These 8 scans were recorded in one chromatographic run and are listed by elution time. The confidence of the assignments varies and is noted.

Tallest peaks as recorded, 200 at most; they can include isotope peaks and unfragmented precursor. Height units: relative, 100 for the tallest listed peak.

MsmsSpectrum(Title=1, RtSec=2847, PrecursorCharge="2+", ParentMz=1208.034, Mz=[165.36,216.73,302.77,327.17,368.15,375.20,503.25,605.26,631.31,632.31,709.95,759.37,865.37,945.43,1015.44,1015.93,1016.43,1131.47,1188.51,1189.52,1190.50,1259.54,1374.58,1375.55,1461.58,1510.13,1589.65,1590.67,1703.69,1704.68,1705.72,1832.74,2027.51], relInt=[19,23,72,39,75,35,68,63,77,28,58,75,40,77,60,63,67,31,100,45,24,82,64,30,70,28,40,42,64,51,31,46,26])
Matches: {"QQQPTGANGASDAGGEGEGAGAGAAER selected as M+1": "70%", "Q(deam)QQPTGANGASDAGGEGEGAGAGAAER": "15%", "QQQPTGAN(deam)GASDAGGEGEGAGAGAAER": "5%"}
Assigned peaks, assuming the first:
* 327.17 = int QPT
* 368.15 = b3-NH3
* 375.20 = y3
* 503.25 = y5
* 631.31 = y7
* 632.31 = y7 isotope
* 759.37 = y9
* 865.37 = b9-NH3
* 945.43 = y11
* 1015.44 = y24++
* 1188.51 = y14
* 1189.52 = y14 isotope
* 1259.54 = y15
* 1374.58 = y16
* 1461.58 = y17
* 1589.65 = y19
* 1703.69 = y20
* 1704.68 = y20 isotope

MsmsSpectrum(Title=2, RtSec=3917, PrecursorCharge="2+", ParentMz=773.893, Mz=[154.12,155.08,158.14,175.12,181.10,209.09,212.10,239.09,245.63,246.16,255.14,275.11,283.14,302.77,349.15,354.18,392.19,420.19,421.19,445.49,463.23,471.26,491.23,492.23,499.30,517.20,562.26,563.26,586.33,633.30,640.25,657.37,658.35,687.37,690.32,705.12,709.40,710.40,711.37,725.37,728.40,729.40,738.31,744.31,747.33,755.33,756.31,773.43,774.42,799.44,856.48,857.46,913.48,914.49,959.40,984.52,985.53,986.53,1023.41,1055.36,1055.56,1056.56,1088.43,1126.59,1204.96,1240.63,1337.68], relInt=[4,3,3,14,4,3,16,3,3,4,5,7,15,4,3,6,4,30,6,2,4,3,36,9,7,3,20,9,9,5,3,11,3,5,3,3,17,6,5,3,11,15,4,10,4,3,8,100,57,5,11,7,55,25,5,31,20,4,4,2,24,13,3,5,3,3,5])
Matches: no confident match

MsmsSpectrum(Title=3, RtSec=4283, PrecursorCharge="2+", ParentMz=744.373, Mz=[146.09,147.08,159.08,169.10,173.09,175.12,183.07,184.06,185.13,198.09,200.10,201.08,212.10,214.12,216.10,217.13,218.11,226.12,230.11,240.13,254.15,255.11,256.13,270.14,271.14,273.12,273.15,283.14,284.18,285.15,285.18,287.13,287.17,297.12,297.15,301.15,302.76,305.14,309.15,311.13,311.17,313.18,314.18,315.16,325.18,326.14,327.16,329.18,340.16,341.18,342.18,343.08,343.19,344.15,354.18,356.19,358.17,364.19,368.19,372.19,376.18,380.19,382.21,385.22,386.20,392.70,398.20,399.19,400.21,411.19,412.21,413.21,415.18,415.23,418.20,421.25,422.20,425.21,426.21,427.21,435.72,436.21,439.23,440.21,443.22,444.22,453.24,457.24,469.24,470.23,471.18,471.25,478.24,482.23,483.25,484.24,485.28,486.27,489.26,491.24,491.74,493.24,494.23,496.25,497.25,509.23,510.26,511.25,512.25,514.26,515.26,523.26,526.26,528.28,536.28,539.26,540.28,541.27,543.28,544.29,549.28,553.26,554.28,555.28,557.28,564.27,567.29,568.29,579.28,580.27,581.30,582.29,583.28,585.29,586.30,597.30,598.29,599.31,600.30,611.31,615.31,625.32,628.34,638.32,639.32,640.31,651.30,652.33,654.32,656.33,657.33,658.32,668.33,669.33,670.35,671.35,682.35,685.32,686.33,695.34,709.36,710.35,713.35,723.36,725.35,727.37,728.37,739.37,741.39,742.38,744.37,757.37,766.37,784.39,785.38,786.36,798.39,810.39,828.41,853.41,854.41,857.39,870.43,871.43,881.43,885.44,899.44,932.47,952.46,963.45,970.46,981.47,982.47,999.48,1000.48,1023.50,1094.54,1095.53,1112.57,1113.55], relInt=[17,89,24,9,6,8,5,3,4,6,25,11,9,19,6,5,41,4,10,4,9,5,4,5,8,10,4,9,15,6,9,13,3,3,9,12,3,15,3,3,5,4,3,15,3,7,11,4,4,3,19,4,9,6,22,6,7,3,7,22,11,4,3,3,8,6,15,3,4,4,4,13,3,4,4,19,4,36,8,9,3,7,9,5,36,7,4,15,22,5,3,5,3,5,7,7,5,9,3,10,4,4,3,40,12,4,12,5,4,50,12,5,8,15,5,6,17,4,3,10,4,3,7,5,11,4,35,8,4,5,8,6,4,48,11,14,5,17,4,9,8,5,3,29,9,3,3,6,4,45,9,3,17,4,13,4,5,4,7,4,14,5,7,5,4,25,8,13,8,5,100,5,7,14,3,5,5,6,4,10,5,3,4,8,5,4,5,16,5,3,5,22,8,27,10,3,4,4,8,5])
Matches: {"AAATGAAAAAGSQLASAQ": "99%"}
Modifications: none; Chemical formula: C60H102N20O24; Residues whose order the peaks leave open: none
Assigned peaks:
* 147.08 = y1
* 159.08 = int TG
* 173.09 = int AT
* 185.13 = int LA
* 198.09 = int SQ-H2O
* 200.10 = y2-H2O
* 201.08 = y2-NH3
* 212.10 = int ATG-H2O
* 214.12 = b3
* 216.10 = int SQ
* 218.11 = y2
* 230.11 = int ATG
* 255.11 = int GSQ-H2O
* 271.14 = int GAAA
* 273.12 = int GSQ
* 285.15 = int AAAA
* 287.13 = y3-H2O
* 297.15 = b4-H2O
* 301.15 = int AATG
* 305.14 = y3
* 311.17 = int SQL-H2O
* 313.18 = int QLA
* 315.16 = b4
* 329.18 = int SQL
* 343.19 = int LASA
* 344.15 = int AGSQ
* 354.18 = b5-H2O
* 358.17 = y4-H2O
* 372.19 = b5
* 376.18 = y4
* 386.20 = int GSQL
* 400.21 = int SQLA
* 425.21 = b6-H2O
* 426.21 = b6-H2O isotope
* 443.22 = b6
* 444.22 = b6 isotope
* 471.25 = y5-H2O
* 489.26 = y5
* 496.25 = b7-H2O
* 497.25 = b7-H2O isotope
* 514.26 = b7
* 515.26 = b7 isotope
* 567.29 = b8-H2O
* 568.29 = b8-H2O isotope
* 585.29 = b8
* 586.30 = b8 isotope
* 599.31 = y6-H2O
* 628.34 = a9
* 638.32 = b9-H2O
* 639.32 = b9-H2O isotope
* 656.33 = b9
* 657.33 = b9 isotope
* 709.36 = b10-H2O
* 727.37 = b10
* 728.37 = b10 isotope
* 744.37 = parent++
* 784.39 = b11
* 853.41 = b12-H2O
* 854.41 = b12-H2O isotope
* 871.43 = b12
* 885.44 = y10-H2O
* 981.47 = b13-H2O
* 982.47 = b13-H2O isotope
* 999.48 = b13
* 1000.48 = b13 isotope
* 1094.54 = b14-H2O
* 1095.53 = b14-NH3
* 1112.57 = b14

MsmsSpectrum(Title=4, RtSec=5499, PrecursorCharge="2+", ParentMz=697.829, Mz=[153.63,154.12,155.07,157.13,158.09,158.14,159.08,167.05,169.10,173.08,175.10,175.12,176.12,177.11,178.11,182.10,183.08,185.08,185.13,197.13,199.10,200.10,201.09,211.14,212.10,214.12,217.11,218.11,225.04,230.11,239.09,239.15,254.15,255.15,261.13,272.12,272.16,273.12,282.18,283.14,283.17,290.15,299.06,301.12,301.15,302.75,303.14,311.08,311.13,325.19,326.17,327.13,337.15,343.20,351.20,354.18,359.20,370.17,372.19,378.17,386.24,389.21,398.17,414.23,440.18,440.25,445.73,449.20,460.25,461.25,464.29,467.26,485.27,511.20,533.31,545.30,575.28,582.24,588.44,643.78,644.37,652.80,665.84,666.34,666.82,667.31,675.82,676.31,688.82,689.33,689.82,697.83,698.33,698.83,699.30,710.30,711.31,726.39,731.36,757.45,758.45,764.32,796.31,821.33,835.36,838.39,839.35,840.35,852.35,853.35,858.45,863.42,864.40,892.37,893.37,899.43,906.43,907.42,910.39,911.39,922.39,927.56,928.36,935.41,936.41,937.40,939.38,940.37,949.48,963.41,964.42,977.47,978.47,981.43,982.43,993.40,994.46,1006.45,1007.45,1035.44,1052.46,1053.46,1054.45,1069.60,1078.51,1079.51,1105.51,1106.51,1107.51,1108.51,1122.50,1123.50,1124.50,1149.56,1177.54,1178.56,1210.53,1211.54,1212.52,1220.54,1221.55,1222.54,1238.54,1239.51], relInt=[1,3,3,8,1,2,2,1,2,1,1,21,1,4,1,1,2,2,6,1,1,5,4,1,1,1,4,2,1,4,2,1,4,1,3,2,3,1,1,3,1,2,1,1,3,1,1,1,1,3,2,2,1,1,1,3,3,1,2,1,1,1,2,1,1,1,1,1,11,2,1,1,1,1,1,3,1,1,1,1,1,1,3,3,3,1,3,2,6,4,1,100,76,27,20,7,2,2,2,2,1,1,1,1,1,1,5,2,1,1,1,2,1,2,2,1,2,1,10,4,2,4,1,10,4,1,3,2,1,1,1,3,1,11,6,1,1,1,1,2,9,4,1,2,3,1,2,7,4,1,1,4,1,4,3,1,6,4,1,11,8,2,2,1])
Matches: none found

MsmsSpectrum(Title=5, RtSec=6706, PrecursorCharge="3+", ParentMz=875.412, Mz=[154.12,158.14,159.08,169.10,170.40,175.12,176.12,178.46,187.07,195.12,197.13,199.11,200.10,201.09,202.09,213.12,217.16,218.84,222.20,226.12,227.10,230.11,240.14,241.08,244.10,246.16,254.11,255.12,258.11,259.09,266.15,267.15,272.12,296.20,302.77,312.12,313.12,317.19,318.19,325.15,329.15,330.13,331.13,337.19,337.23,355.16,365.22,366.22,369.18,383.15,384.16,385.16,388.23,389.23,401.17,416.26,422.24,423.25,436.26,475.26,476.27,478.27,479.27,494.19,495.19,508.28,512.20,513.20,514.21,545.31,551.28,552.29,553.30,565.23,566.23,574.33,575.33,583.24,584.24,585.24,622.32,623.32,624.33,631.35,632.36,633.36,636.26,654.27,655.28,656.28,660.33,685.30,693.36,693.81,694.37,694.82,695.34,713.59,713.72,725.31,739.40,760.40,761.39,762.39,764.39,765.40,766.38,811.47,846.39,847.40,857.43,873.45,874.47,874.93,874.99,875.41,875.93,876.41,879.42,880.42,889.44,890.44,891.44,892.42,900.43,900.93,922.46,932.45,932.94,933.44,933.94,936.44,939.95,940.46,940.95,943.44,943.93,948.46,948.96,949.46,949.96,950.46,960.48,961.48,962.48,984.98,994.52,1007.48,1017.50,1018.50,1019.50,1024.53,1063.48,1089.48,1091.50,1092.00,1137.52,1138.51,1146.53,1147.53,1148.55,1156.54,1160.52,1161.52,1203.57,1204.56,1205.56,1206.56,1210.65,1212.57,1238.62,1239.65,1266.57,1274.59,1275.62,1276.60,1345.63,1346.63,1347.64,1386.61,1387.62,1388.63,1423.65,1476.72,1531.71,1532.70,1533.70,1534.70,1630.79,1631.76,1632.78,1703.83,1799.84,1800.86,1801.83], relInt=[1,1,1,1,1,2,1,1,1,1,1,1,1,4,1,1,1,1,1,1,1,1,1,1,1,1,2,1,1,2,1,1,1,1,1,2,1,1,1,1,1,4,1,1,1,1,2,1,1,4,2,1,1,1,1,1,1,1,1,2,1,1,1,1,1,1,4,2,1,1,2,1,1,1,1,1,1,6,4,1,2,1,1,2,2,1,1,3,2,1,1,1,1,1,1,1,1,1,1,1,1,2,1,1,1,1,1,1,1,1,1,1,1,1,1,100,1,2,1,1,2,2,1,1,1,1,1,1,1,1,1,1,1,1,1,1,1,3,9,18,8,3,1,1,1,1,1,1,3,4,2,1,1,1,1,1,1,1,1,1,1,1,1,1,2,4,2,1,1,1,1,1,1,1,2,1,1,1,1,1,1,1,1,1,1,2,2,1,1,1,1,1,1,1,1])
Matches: {"VTIEGPAAPPSPVPEANEADDEAVAR and a sodium ion in place of a proton (+21.982 Da), position not fixed by the fragments": "40%"}
Assigned peaks:
* 175.12 = y1
* 176.12 = y1 isotope
* 246.16 = y2
* 296.20 = b3-H2O
* 416.26 = y4
* 545.31 = y5
* 660.33 = y6
* 685.30 = y13-NH3++
* 693.81 = y13++
* 761.39 = b8
* 762.39 = b8 isotope
* 846.39 = y8
* 932.45 = y18++
* 932.94 = y18++ isotope
* 933.44 = y18++ 2nd isotope
* 933.94 = y18++ 3rd isotope
* 1089.48 = y10
* 1147.53 = y23-NH3++
* 1160.52 = y11
* 1161.52 = y11 isotope
* 1203.57 = y24-H2O++
* 1210.65 = a13
* 1212.57 = y24++
* 1238.62 = b13
* 1386.61 = y13
* 1387.62 = y13 isotope

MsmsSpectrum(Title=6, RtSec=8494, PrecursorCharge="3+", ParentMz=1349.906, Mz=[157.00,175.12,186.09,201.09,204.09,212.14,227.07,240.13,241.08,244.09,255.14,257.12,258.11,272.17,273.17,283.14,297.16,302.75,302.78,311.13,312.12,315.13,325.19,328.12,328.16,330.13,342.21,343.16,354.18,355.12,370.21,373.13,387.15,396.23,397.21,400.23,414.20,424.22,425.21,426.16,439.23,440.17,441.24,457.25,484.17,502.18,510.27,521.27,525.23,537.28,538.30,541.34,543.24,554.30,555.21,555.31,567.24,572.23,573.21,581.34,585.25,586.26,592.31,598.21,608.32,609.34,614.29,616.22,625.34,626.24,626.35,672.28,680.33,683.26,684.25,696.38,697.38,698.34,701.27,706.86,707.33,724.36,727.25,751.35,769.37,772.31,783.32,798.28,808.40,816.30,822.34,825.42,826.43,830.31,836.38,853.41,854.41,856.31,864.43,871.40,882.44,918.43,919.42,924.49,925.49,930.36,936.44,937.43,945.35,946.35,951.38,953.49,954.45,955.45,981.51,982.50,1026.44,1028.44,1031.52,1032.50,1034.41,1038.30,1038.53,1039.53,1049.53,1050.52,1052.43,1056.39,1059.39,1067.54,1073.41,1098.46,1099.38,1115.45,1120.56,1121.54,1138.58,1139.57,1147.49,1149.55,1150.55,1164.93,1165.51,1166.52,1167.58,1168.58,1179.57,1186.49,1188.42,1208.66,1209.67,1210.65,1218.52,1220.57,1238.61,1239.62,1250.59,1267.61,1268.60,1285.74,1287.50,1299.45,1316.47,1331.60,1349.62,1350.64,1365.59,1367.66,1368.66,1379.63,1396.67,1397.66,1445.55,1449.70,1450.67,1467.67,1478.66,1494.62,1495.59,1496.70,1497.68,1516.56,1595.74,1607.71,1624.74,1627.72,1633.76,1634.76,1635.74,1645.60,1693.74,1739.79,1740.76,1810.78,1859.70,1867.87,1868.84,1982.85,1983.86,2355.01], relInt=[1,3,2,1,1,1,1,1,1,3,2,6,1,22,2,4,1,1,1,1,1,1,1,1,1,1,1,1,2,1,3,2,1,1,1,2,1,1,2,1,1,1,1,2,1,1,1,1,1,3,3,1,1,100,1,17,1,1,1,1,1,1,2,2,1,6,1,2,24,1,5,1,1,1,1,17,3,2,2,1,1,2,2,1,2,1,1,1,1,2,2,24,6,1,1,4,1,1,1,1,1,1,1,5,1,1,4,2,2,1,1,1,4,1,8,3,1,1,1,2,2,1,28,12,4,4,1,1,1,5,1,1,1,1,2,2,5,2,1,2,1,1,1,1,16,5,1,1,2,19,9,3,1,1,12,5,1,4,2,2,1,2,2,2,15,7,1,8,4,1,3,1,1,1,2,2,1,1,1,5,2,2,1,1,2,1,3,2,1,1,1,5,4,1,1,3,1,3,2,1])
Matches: {"ANALAS(ph)VDETLAEEAQDQEDGADQEEAEGGVEAAPGQPR": "98%"}
Modifications: phosphorylation on S6; Chemical formula: C160H252N47O74P; Residues whose order the peaks leave open: A1-N2, S6-D8, A12-E13, A15-Q16, D17-E19, D20-A22, D23-Q24
Assigned peaks:
* 175.12 = y1
* 186.09 = b2
* 201.09 = int AE
* 240.13 = int AAP
* 244.09 = int QD
* 255.14 = y2-NH3
* 257.12 = b3
* 258.11 = int QE
* 272.17 = y2
* 273.17 = y2 isotope
* 283.14 = int PGQ
* 297.16 = int AAPG
* 312.12 = int AEE-H2O
* 315.13 = int AQD
* 330.13 = int AEE
* 342.21 = a4
* 343.16 = int EGGV
* 354.18 = int APGQ
* 370.21 = b4
* 373.13 = int DQE
* 387.15 = int QEE
* 400.23 = y3
* 424.22 = b5-NH3
* 441.24 = b5
* 457.25 = y4
* 502.18 = int DQEE
* 510.27 = b6-H3PO4
* 537.28 = y5-NH3
* 554.30 = y5
* 555.31 = y5 isotope
* 609.34 = b7-H3PO4
* 625.34 = y6
* 626.35 = y6 isotope
* 696.38 = y7
* 697.38 = y7 isotope
* 724.36 = b8-H3PO4
* 808.40 = y8-NH3
* 822.34 = b8
* 825.42 = y8
* 826.43 = y8 isotope
* 853.41 = b9-H3PO4
* 854.41 = b9-H3PO4 isotope
* 924.49 = y9
* 925.49 = y9 isotope
* 951.38 = b9
* 954.45 = b10-H3PO4
* 955.45 = b10-H3PO4 isotope
* 981.51 = y10
* 1034.41 = b10-H2O
* 1038.53 = y11
* 1039.53 = y11 isotope
* 1052.43 = b10
* 1067.54 = b11-H3PO4
* 1138.58 = b12-H3PO4
* 1139.57 = b12-H3PO4 isotope
* 1147.49 = b11-H2O
* 1165.51 = b11
* 1167.58 = y12
* 1168.58 = y12 isotope
* 1238.61 = y13
* 1239.62 = y13 isotope
* 1267.61 = b13-H3PO4
* 1365.59 = b13
* 1367.66 = y14
* 1368.66 = y14 isotope
* 1396.67 = b14-H3PO4
* 1494.62 = b14
* 1496.70 = y15
* 1595.74 = b16-H3PO4
* 1693.74 = b16
* 1739.79 = y17
* 1982.85 = y20
* 1983.86 = y20 isotope
* 2355.01 = y23

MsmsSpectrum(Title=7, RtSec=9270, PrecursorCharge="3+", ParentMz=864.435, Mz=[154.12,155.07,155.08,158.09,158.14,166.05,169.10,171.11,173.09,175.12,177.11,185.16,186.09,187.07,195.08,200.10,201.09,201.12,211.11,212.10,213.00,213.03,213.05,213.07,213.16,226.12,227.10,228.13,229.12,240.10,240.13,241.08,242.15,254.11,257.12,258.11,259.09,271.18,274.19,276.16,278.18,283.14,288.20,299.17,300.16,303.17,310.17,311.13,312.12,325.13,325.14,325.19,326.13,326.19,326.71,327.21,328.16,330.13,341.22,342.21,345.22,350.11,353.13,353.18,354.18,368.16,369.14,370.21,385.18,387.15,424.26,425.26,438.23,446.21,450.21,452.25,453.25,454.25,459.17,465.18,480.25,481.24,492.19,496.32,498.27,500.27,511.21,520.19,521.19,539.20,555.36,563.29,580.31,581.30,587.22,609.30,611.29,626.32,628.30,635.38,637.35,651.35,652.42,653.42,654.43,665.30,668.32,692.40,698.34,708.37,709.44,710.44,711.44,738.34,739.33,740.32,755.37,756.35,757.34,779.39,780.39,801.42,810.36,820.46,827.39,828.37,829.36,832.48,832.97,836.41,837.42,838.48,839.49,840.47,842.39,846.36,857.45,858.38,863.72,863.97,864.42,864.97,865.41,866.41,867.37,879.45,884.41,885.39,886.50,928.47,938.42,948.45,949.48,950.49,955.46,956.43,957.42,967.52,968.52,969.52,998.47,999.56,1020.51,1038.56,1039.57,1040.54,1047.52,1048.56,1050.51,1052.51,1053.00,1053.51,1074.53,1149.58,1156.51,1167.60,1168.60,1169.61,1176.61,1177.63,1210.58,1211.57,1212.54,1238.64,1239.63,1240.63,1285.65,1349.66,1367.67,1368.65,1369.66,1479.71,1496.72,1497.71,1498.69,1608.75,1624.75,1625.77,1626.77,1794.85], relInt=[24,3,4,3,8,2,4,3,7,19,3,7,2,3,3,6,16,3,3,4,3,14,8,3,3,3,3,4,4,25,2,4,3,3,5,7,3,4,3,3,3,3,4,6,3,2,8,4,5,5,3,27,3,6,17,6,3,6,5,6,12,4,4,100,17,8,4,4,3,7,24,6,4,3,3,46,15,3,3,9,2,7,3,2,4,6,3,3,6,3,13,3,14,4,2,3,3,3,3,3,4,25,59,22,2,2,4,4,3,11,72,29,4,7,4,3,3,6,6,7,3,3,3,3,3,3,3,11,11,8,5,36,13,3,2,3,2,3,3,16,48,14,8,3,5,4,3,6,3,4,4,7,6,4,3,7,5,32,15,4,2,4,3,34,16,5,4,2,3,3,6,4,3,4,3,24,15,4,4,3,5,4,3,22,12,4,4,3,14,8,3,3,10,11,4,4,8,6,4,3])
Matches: {"Q(deam)QLVQAGAGIQEEAEAEEGPPLGLR": "95%"}
Modifications: deamidation on Q1; Chemical formula: C110H179N31O41; Residues whose order the peaks leave open: Q1-Q2, L3-A8, G9-I10, P21-L22
Assigned peaks:
* 155.08 = int GP
* 158.09 = y1-NH3
* 171.11 = int GI
* 173.09 = int EA-CO
* 175.12 = y1
* 185.16 = int LV-CO
* 186.09 = int GAG
* 187.07 = int EG
* 200.10 = int QA
* 201.09 = int EA
* 213.16 = int LV
* 228.13 = int VQ
* 240.10 = b2-H2O
* 241.08 = b2-NH3
* 242.15 = int QL
* 257.12 = int QAG
* 258.11 = b2
* 259.09 = int EE
* 271.18 = y2-NH3
* 278.18 = y5++
* 288.20 = y2
* 299.17 = int VQA
* 312.12 = int EEA-H2O
* 326.71 = y6++
* 328.16 = int QAGA
* 330.13 = int EEA
* 341.22 = int QLV
* 345.22 = y3
* 353.18 = b3-H2O
* 354.18 = b3-H2O isotope
* 370.21 = int AGIQ
* 387.15 = int QEE
* 452.25 = b4-H2O
* 453.25 = b4-H2O isotope
* 459.17 = int EEAE
* 555.36 = y5
* 580.31 = b5-H2O
* 635.38 = y6-NH3
* 651.35 = b6-H2O
* 652.42 = y6
* 653.42 = y6 isotope
* 654.43 = y6 2nd isotope
* 692.40 = y7-NH3
* 708.37 = b7-H2O
* 709.44 = y7
* 710.44 = y7 isotope
* 711.44 = y7 2nd isotope
* 779.39 = b8-H2O
* 820.46 = y8-H2O
* 836.41 = b9-H2O
* 837.42 = b9-H2O isotope
* 838.48 = y8
* 967.52 = b10
* 968.52 = b10 isotope
* 1038.56 = y10
* 1039.57 = y10 isotope
* 1052.51 = y21-H2O++
* 1053.00 = y21-NH3++
* 1053.51 = y21-NH3++ isotope
* 1149.58 = y11-H2O
* 1167.60 = y11
* 1168.60 = y11 isotope
* 1169.61 = y11 2nd isotope
* 1238.64 = y12
* 1349.66 = y13-H2O
* 1367.67 = y13
* 1479.71 = y14-NH3
* 1496.72 = y14
* 1624.75 = b16
* 1625.77 = b16 isotope
* 1626.77 = b16 2nd isotope
* 1794.85 = y17

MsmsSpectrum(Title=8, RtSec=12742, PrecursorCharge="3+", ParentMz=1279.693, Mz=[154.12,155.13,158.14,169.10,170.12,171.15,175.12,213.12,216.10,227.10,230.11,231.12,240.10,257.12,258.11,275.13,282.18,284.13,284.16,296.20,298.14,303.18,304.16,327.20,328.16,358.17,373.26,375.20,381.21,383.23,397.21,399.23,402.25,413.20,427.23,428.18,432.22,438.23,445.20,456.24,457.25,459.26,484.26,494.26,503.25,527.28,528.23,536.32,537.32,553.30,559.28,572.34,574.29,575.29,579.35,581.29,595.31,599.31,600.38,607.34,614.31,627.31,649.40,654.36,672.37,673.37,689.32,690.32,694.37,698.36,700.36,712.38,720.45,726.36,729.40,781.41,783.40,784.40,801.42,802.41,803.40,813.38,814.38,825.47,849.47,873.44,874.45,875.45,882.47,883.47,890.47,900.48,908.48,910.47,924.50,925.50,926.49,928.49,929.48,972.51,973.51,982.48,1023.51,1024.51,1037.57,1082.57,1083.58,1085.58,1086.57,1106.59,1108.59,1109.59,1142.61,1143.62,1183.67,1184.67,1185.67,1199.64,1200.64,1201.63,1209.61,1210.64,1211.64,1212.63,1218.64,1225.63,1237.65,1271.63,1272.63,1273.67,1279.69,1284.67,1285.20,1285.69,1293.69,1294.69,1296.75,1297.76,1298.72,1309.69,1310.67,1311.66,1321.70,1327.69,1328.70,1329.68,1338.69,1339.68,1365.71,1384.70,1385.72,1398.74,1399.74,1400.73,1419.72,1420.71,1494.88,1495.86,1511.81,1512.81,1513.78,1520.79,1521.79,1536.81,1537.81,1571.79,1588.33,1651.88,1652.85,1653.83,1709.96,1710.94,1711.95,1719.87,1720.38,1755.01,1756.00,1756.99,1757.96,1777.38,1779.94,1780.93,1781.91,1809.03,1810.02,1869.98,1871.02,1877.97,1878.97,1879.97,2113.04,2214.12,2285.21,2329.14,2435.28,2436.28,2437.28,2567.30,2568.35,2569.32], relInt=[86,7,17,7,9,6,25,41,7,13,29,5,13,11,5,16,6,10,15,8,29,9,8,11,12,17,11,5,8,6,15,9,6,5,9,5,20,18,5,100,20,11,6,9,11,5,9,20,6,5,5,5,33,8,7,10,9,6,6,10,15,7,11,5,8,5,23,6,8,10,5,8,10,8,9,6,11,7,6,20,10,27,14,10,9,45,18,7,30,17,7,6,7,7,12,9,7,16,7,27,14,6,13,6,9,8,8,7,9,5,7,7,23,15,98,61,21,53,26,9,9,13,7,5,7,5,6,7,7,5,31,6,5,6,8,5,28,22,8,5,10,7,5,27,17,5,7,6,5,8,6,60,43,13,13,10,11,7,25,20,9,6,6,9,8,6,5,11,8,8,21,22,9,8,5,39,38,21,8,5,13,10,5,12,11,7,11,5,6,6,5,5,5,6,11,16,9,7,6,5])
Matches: {"MSQKPFTVGGIGAQPSLDDVVK(but)IAQGGLVALDAAGAER": "40%"}
Assigned peaks:
* 175.12 = y1
* 257.12 = int GAQ
* 258.11 = int DAA
* 304.16 = y2
* 327.20 = int VGGI
* 358.17 = y3-NH3
* 375.20 = y3
* 413.20 = int PSLD
* 432.22 = y4
* 503.25 = y5
* 528.23 = int PSLDD
* 574.29 = y6
* 575.29 = y6 isotope
* 689.32 = y7
* 690.32 = y7 isotope
* 802.41 = y8
* 873.44 = y9
* 874.45 = y9 isotope
* 875.45 = y9 2nd isotope
* 972.51 = y10
* 973.51 = y10 isotope
* 1085.58 = y11
* 1142.61 = y12
* 1143.62 = y12 isotope
* 1199.64 = y13
* 1200.64 = y13 isotope
* 1201.63 = y13 2nd isotope
* 1273.67 = parent-H2O+++
* 1309.69 = y14-H2O
* 1310.67 = y14-NH3
* 1311.66 = y14-NH3 isotope
* 1327.69 = y14
* 1328.70 = y14 isotope
* 1384.70 = b14-H2O
* 1398.74 = y15
* 1399.74 = y15 isotope
* 1511.81 = y16
* 1512.81 = y16 isotope
* 1709.96 = y17
* 1809.03 = y18
* 2435.28 = y24
* 2436.28 = y24 isotope
* 2437.28 = y24 2nd isotope

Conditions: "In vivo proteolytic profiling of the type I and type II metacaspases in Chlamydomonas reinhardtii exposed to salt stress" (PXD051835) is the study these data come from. Sample origin: Chlamydomonas reinhardtii. The study maps in vivo protease substrates of the two metacaspases (type I and type II) of the green alga Chlamydomonas reinhardtii under standard conditions and salt stress. Wild type and each metacaspase mutant were differentially labelled at protein N-termini, mixed 1:1, and N-terminal peptides enriched, giving four mixed samples (two mutants by two conditions). Recorded for this sample: material: cells; extract: N-terminal peptides enriched by strong cation exchange; mix: wild type (light label) and metacaspase mutant (heavy label). Proteins were cut into peptides with trypsin. These are HCD spectra acquired on Q Exactive HF.